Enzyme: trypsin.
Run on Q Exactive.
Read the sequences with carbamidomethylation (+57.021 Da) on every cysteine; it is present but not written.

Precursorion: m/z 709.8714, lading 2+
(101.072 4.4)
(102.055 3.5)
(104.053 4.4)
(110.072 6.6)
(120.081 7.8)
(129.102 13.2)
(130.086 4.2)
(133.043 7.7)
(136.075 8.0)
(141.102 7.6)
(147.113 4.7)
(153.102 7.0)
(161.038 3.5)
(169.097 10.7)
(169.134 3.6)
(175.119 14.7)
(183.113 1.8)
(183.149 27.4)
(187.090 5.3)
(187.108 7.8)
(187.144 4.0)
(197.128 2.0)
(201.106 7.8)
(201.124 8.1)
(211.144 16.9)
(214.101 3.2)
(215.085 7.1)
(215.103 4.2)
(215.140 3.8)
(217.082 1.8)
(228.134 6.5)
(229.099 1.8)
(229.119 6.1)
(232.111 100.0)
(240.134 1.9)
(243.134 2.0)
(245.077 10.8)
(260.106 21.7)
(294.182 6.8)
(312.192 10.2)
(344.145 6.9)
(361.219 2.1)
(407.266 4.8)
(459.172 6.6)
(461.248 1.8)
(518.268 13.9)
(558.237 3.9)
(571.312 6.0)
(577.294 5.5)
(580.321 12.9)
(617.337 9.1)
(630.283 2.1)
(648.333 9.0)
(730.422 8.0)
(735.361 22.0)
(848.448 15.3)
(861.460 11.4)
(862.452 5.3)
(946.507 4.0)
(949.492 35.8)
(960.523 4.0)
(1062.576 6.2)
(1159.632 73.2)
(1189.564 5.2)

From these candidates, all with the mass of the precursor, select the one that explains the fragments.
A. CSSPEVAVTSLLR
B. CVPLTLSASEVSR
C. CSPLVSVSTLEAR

B
Count the b and y ions that match: 1 for A, 11 for B and 2 for C.

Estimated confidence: very high
Assignments: imm E = 102.06, a1 = 133.04, int VS-H2O = 169.10, int VP-CO = 169.13, y1 = 175.12, int LS-H2O = 183.11, int PL-CO = 183.15, int VS = 187.11, int LT-CO = 187.14, int VP = 197.13, int LS = 201.12, int PL = 211.14, int LT = 215.14, int SE = 217.08, int EV = 229.12, a2 = 232.11, b2 = 260.11, int PLT-H2O = 294.18, int PLT = 312.19, y3 = 361.22, y11-H2O++ = 571.31, y5 = 577.29, y11++ = 580.32, y6 = 648.33, y7 = 735.36, y8 = 848.45, y9 = 949.49, y10 = 1062.58, y11 = 1159.63
Probable co-eluting peptide: DVDEVMLVGGQTR [z=2] - b2 = 215.10, b4 = 459.17, y4 = 461.25, y5 = 518.27, b5 = 558.24, y6 = 617.34, y7 = 730.42, y8 = 861.46, y9 = 960.52